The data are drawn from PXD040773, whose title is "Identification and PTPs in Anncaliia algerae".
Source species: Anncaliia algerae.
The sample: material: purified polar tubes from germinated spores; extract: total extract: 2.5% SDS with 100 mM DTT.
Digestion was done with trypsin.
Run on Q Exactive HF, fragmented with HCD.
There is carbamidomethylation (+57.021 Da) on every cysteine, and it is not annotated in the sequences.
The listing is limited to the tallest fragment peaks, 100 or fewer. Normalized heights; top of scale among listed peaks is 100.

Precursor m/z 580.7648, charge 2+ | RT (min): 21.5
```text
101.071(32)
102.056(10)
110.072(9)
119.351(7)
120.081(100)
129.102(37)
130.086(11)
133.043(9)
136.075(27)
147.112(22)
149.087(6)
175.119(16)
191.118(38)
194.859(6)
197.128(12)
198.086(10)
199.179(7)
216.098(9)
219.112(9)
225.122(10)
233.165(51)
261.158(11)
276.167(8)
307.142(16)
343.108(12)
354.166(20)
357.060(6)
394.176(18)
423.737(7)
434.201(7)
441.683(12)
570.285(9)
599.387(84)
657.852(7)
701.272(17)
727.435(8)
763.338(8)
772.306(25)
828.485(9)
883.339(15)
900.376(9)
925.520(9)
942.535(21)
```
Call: FLQACFSCK
Probability: 99%
Close rivals: none
Formula: C51H77N13O14S2; Error: -0.3 ppm; Share of listed intensity explained: 50%; Cleavages seen: 6 of 8; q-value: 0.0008; Protein's organism: Anncaliia algerae; Stretches of unproven order: F1-L2, C5-F6
Matched peaks:
147.112	y1
307.142	y2
394.176	y3
701.272	y5
772.306	y6
900.376	y7
261.158	b2
129.102	y1-H2O
130.086	y1-NH3
883.339	y7-NH3
441.683	y7-H2O²⁺
233.165	a2
101.071	imm Q
120.081	imm F
133.043	imm C(cam)